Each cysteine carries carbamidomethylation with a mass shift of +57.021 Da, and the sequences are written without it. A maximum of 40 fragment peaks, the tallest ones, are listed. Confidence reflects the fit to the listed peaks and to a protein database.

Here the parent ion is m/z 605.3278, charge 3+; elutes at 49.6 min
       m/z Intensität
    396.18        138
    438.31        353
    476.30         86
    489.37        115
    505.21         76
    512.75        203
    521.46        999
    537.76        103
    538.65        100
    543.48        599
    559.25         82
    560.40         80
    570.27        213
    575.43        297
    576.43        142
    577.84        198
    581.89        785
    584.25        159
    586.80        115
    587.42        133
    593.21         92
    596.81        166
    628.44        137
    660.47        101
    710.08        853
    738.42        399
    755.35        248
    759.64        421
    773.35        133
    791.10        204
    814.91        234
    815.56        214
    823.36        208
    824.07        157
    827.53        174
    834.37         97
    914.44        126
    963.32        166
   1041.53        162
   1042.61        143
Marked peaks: 476.30 is y4+; 575.43 is y5+ +V; 738.42 is y6+ +Y; 963.32 is b8+; 791.10 is b13++; 581.89 is y10-H2O++; 710.08 is y12-H2O++; 834.37 is b14++ or y7-NH3+; 576.43 is y5+ 13C
Putative IDs: {"LTYQQLTDLYVELSK": "90%", "APQVYTIPPPKEQM(ox)AK": "5%"}
The fragments do not clearly separate these candidates.
Monoisotopic mass: 1812.9509 Da | Intensity explained: 32% | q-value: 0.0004 | Protein match: Enolase 1-1 (eno101, P40370) | Measured neutral mass: 1812.962 Da | Residues whose order the peaks leave open: L1-D8, E12-L13, S14-K15

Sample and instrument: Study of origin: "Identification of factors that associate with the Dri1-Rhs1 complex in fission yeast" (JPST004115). The sample analysed here came from Schizosaccharomyces pombe. Sample details: treatment: mock pull-down. Enzymatic digestion was performed using trypsin. The peptides were measured on LTQ Orbitrap. The fragment scans are low resolution (about ±0.5 m/z).